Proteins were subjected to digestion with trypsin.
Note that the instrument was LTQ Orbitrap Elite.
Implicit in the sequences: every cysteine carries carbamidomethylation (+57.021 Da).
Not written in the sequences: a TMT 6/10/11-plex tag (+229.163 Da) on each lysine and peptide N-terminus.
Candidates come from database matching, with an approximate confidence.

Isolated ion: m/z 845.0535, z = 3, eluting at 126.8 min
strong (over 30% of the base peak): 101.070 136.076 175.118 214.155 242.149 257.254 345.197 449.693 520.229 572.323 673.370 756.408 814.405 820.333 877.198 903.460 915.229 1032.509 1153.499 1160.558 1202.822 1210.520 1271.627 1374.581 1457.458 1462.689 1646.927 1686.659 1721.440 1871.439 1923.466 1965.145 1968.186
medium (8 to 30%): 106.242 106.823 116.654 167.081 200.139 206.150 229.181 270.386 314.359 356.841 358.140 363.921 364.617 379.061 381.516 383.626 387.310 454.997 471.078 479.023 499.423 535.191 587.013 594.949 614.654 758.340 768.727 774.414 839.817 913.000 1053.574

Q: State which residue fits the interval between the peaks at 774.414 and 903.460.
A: The gap amounts to 129.046; the matching residue is glutamate (E) at residue mass 129.043.

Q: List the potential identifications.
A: N[Deamidated]GGLTTEEQYGGYLGQDGQCR (0.99)

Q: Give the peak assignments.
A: 101.07 Q immonium | 136.08 Y immonium | 175.12 y1 | 345.20 b1 | 520.23 y4 | 572.32 b4 | 673.37 b5 | 756.41 b6-18 | 774.41 b6 | 820.33 y7 | 903.46 b7 | 1032.51 b8 | 1153.50 y10 | 1160.56 b9 | 1210.52 y11